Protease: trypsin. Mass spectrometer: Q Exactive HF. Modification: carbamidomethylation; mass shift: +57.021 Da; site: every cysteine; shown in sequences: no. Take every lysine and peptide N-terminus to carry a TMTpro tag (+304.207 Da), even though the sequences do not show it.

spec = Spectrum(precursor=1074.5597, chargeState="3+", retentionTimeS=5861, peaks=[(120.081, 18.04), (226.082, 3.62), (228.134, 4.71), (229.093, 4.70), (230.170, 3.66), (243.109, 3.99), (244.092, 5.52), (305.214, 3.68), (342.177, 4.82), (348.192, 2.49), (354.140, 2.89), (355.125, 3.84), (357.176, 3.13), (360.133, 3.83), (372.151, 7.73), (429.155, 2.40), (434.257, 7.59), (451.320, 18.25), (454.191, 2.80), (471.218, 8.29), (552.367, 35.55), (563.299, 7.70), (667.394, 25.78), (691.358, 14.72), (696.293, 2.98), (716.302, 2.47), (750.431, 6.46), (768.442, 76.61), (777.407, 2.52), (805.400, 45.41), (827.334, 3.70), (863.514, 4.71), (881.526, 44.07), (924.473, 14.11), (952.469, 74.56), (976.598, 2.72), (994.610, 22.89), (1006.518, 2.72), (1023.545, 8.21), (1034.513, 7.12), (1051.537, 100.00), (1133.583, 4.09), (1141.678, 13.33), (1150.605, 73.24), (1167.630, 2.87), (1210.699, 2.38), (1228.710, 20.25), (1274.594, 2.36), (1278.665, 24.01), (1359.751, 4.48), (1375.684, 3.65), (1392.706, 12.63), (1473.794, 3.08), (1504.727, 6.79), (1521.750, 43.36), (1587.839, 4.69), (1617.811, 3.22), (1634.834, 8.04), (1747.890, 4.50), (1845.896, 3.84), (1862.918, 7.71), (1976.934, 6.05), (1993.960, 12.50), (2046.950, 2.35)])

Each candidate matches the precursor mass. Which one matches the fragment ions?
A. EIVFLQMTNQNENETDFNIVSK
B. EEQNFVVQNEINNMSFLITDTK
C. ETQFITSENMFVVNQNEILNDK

B fits best. Matched ions (b and y): 2 for A, 24 for B and 2 for C.

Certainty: 99%
Fragment matches: 1051.54 -> b6 | 768.44 -> y4 | 952.47 -> b5 | 1150.61 -> b7 | 805.40 -> b4 | 881.53 -> y5 | 1521.75 -> b10 | 552.37 -> y2 | 667.39 -> y3 | 1278.67 -> b8 | 994.61 -> y6 | 1228.71 -> y8 | 451.32 -> y1 | 120.08 -> F immonium | 691.36 -> b3 | 924.47 -> a5 | 1141.68 -> y7 | 1392.71 -> b9 | 1993.96 -> b14 | 471.22 -> int. VQNE | 1023.55 -> a6 | 1634.83 -> b11 | 372.15 -> int. EQN | 1862.92 -> b13 | 563.30 -> b2 | 434.26 -> b1 | 1034.51 -> b6-NH3 | 1504.73 -> b10-NH3 | 750.43 -> y4-H2O | 1976.93 -> b14-NH3 | 244.09 -> int. NE | 342.18 -> int. VQN | 863.51 -> y5-H2O | 228.13 -> int. VQ | 229.09 -> int. NN | 1587.84 -> y11 | 1359.75 -> y9 | 1133.58 -> b7-NH3 | 243.11 -> int. QN | 1845.90 -> b13-NH3 | 360.13 -> int. NNM | 305.21 -> cleaved tag | 1375.68 -> b9-NH3 | 226.08 -> int. NE-H2O | 1617.81 -> b11-NH3 | 357.18 -> int. NEI | 1473.79 -> y10 | 354.14 -> int. EQN-H2O | 976.60 -> y6-H2O | 777.41 -> a4 | 348.19 -> int. SFL | 1210.70 -> y8-H2O